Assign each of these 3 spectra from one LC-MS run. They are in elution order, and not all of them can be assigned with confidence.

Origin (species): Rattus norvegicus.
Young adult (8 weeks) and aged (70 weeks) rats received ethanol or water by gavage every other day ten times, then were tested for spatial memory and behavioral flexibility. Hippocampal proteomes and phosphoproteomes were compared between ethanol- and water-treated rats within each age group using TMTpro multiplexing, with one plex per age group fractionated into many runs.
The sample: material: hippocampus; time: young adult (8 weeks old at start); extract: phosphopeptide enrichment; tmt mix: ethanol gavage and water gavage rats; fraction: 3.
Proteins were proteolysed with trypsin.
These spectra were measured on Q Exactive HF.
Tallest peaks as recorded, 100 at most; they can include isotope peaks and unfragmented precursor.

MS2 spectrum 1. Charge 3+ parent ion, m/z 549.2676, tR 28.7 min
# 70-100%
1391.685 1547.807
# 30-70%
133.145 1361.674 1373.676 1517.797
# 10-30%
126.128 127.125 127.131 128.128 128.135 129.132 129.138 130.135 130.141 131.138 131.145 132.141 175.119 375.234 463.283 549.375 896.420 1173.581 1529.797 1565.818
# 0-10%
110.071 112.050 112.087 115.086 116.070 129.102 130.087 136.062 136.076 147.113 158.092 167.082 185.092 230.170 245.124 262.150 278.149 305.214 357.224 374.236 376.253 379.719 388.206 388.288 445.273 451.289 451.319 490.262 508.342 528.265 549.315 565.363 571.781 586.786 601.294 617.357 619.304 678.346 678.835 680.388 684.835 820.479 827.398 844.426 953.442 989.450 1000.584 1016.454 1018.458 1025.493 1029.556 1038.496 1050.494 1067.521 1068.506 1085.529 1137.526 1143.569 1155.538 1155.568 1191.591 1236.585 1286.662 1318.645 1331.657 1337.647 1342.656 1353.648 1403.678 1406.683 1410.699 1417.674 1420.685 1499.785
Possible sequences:
1. [+304.2071]-ASPGSS[+79.9663]REDISR, more likely than not
2. [+304.2071]-ASPGS[+79.9663]SREDISR, less likely
Matched peaks for the leading candidate:
112.087: immonium R-NH3
126.128: reporter
127.125: reporter
127.131: reporter
128.128: reporter
128.135: reporter
129.132: reporter
129.138: reporter
130.135: reporter
130.141: reporter
131.138: reporter
131.145: reporter
132.141: reporter
133.145: reporter
158.092: y1-NH3
175.119: y1
245.124: y2-NH3
262.150: y2
305.214: tag ion
357.224: y3-H2O
375.234: y3
376.253: b1
388.206: y6++
445.273: b2-H2O
463.283: b2
490.262: y4
586.786: y11-H3PO4++
601.294: y5-H2O
617.357: b4
619.304: y5
844.426: y7-H3PO4
1085.529: y10-H3PO4
1173.581: b9-H3PO4
1286.662: b10-H3PO4

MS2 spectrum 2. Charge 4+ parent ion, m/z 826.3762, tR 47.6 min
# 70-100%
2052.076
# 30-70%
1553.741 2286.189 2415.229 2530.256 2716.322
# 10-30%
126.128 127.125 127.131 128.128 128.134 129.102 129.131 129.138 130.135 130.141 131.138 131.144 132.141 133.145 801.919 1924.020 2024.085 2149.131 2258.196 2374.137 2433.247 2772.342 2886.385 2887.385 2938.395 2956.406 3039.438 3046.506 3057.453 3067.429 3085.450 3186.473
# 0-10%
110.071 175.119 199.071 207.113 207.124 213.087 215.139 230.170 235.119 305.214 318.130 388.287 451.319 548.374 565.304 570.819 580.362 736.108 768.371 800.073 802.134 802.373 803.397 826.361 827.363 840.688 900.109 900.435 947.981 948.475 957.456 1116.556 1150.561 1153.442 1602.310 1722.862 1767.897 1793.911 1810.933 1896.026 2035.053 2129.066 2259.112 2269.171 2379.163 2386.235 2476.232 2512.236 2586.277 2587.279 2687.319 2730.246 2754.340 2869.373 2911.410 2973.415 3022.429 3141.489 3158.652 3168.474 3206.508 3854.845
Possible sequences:
1. [+304.2071]-VRPPQEEQEREQLQPHEN[+0.9840]GEGNSET[+79.9663], more likely than not
Matched peaks:
110.071: immonium H
126.128: reporter
127.125: reporter
127.131: reporter
128.128: reporter
128.134: reporter
129.131: reporter
129.138: reporter
130.135: reporter
130.141: reporter
131.138: reporter
131.144: reporter
132.141: reporter
133.145: reporter
207.124: PH-CO internal
235.119: PH internal
305.214: tag ion
318.130: y3-H3PO4
570.819: b7++
1153.442: y11-H3PO4
1793.911: b12-NH3
1810.933: b12
1896.026: a13
1924.020: b13
2024.085: a14
2035.053: b14-NH3
2052.076: b14
2149.131: b15
2258.196: a16
2269.171: b16-NH3
2286.189: b16
2415.229: b17
2512.236: b18-H2O
2530.256: b18
2716.322: b20
2869.373: b22-H2O
2956.406: b23-H2O
3085.450: b24-H2O

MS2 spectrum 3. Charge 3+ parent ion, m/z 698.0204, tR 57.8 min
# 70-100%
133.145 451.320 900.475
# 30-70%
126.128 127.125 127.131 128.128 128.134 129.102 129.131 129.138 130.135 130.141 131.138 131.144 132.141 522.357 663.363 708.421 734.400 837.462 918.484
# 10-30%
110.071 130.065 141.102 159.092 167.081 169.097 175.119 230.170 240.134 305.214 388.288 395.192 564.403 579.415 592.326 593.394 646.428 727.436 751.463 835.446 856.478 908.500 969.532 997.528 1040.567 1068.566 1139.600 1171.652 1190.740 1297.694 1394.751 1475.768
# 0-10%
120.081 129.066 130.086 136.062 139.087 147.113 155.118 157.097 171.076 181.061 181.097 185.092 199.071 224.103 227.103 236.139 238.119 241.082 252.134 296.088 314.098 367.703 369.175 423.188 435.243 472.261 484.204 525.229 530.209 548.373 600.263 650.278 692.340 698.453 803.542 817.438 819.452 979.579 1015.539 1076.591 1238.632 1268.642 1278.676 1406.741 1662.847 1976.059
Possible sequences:
1. [+304.2071]-TDAAATT[+79.9663]PAAEDAAK[+304.2071], almost certain
Modifications: a TMTpro tag on the N-terminus, phosphorylation on T7 and a TMTpro tag on K15
Formula: C73[13C]14H145N18[15N]4O34P
Mass error: +0.5 ppm
Explained intensity: 61%
Bonds covered: 11 of 14
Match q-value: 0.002
Organism: Rattus norvegicus
Matched peaks:
126.128: reporter
127.125: reporter
127.131: reporter
128.128: reporter
128.134: reporter
129.131: reporter
129.138: reporter
130.135: reporter
130.141: reporter
131.138: reporter
131.144: reporter
132.141: reporter
133.145: reporter
240.134: PAA internal
305.214: tag ion
369.175: PAAE internal
451.320: y1
484.204: PAAED internal
522.357: y2
592.326: b3
593.394: y3
663.363: b4
692.340: p-NH3+++
708.421: y4
734.400: b5
817.438: b6-H2O
819.452: y5-H2O
835.446: b6
837.462: y5
908.500: y6
918.484: b7-H3PO4
1015.539: b8-H3PO4
1076.591: y8